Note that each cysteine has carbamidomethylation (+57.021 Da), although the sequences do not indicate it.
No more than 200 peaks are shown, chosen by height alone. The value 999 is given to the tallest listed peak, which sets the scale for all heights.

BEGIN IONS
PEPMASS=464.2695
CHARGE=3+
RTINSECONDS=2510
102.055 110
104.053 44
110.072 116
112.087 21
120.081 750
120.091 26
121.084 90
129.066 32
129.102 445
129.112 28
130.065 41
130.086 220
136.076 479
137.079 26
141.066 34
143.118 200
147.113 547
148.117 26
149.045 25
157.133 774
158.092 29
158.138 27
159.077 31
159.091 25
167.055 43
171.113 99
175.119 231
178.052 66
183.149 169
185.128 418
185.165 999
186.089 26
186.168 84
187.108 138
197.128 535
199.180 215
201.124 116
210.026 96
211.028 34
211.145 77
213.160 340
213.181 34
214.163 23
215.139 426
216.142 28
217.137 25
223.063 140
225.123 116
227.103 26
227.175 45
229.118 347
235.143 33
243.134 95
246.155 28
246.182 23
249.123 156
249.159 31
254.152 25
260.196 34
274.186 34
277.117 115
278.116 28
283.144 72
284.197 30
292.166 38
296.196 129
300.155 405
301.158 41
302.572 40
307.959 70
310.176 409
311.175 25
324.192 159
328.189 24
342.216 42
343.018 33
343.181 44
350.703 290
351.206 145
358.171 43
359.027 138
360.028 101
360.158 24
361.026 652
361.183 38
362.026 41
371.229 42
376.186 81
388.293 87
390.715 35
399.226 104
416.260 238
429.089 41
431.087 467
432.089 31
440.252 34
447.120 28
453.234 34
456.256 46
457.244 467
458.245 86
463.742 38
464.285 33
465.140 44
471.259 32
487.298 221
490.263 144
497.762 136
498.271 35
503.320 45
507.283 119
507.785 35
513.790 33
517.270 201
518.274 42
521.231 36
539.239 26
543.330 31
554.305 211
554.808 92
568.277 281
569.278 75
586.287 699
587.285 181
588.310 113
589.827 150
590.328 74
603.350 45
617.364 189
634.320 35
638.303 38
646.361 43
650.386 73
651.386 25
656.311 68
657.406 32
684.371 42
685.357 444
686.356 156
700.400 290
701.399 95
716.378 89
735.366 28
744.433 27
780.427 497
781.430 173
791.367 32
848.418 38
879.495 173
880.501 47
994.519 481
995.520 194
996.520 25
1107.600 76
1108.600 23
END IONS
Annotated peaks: 185.165: a2 | 147.113: y1 | 780.427: y6 | 994.519: y8 | 136.076: imm(Y) | 129.102: y1-H2O | 300.155: int. ALD | 213.160: b2 | 130.086: y1-NH3 | 554.305: y9++ | 995.520: y8 M+1 | 617.364: y5 | 781.430: y6 M+1 | 879.495: y7 | 589.827: y10++ | 497.762: y8++ | 399.226: int. ALDV | 554.808: y9++ M+1 | 388.293: y3 | 186.168: a2 M+1 | 1107.600: y9 | 590.328: y10++ M+1 | 880.501: y7 M+1 | 503.320: y4 | 646.361: y11++ | 358.171: int. NDK | 301.158: int. ALD M+1 | 390.715: y6++ | 440.252: y7++ | 260.196: y2 | 471.259: int. NDKI | 284.197: b3 | 137.079: imm(Y) M+1 | 148.117: y1 M+1 | 996.520: y8 M+2 | 328.189: int. LDV | 1108.600: y9 M+1 | 214.163: b2 M+1
Possible peptides:
1. VLALDVYNDKIK (confidence 0.99)
Mods: none; Chemical formula: C64H107N15O19; Mass error: -0.1 ppm; Matched intensity: 32%; Cleavages seen: 11 of 11; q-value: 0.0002; Stretches of unproven order: none

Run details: The enzyme used for digestion was trypsin. Instrument of acquisition: Q Exactive HF.